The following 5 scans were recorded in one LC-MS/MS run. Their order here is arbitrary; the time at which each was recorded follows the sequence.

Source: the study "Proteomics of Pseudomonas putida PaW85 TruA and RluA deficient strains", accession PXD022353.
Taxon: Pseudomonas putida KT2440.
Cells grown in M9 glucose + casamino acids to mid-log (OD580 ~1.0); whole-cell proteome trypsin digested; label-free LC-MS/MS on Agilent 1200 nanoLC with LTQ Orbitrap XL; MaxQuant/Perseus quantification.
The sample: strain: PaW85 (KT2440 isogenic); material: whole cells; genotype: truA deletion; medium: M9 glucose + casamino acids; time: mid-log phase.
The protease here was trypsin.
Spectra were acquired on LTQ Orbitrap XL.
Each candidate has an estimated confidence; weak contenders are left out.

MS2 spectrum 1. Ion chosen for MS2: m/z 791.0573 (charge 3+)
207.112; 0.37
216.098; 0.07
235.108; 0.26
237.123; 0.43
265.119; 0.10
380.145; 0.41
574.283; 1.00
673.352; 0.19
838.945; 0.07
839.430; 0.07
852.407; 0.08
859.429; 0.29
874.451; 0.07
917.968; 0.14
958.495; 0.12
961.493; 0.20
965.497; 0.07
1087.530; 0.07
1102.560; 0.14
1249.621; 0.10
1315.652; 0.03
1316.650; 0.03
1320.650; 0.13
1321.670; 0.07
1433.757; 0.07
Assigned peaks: 852.407 y7, 965.497 y8, 1102.560 y9, 1249.621 y10, 1320.650 y11, 1433.757 y12, 838.945 y15 2+, 874.451 y16 2+, 917.968 y17 2+, 961.493 y18 2+, 235.108 b2, 207.112 a2, 216.098 int SAG
Leading candidate: YANTSSAGSVIAFHLYQDDLAK
Match probability: 99%
Elution time: 175.1 minutes

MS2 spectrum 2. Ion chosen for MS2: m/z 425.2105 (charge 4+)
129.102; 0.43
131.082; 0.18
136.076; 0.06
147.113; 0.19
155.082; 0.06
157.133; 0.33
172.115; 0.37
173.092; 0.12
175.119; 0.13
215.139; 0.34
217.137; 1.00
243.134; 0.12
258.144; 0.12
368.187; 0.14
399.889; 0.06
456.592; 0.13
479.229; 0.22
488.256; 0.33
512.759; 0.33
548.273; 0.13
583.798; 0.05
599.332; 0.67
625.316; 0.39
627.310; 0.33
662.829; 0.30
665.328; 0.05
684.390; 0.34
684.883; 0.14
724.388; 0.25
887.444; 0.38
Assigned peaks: 175.119 y1, 488.256 y4, 625.316 y5, 724.388 y6, 887.444 y7, 512.759 y8 2+, 548.273 y9 2+, 583.798 y10 2+, 627.310 y11 2+, 662.829 y12 2+, 217.137 a2, 215.139 int LE-CO, 243.134 int LE, 136.076 immonium Y
Leading candidate: MLEASAAHYVHNAQR
Match probability: 99%
Elution time: 74.5 minutes

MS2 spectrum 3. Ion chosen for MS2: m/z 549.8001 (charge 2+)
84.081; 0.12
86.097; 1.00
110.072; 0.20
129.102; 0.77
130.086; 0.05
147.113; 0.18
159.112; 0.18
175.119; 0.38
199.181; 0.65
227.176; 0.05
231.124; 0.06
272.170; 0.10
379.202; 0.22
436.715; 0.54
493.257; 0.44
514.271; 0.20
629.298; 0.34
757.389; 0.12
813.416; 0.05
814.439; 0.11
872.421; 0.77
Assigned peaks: 175.119 y1, 272.170 y2, 514.271 y4, 629.298 y5, 757.389 y6, 379.202 y6 2+, 872.421 y7, 436.715 y7 2+, 493.257 y8 2+, 227.176 b2, 199.181 a2, 84.081 immonium K-NH3, 86.097 immonium L/I
Leading candidate: LLDKDNQPR
Match probability: 99%
Elution time: 33.9 minutes

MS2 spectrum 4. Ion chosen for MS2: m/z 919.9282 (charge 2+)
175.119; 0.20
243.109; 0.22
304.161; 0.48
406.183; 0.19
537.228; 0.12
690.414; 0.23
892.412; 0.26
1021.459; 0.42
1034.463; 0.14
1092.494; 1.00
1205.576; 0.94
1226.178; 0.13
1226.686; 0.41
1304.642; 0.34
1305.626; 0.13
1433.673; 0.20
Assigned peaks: 175.119 y1, 406.183 y3, 537.228 y4, 892.412 y7, 1021.459 y8, 1092.494 y9, 1205.576 y10, 1304.642 y11, 243.109 b3, 1433.673 b13
Leading candidate: GGQYEVLAEQNLMC(cam)AR
Match probability: 99%
Elution time: 155.5 minutes

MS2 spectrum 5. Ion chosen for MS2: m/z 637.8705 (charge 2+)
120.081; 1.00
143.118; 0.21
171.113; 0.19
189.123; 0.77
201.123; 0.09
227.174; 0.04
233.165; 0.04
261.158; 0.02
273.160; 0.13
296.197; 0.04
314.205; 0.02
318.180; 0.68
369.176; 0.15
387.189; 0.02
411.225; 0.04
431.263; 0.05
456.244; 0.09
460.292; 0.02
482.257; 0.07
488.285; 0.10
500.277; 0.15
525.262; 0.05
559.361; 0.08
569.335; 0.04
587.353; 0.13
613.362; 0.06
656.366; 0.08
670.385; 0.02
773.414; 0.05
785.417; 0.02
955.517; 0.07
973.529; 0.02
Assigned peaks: 189.123 y2, 171.113 b2, 318.180 b3, 431.263 b4, 488.285 b5, 587.353 b6, 773.414 b8, 973.529 b10, 955.517 b10-H2O, 143.118 a2, 460.292 a5, 559.361 a6, 201.123 int IS, 227.174 int LL, 233.165 int LF-CO, 261.158 int LF, 296.197 int ISL-H2O, 314.205 int ISL, 387.189 int ADIS, 120.081 immonium F
Leading candidate: GLFLGVADISLLG
Match probability: 99%
Elution time: 259.0 minutes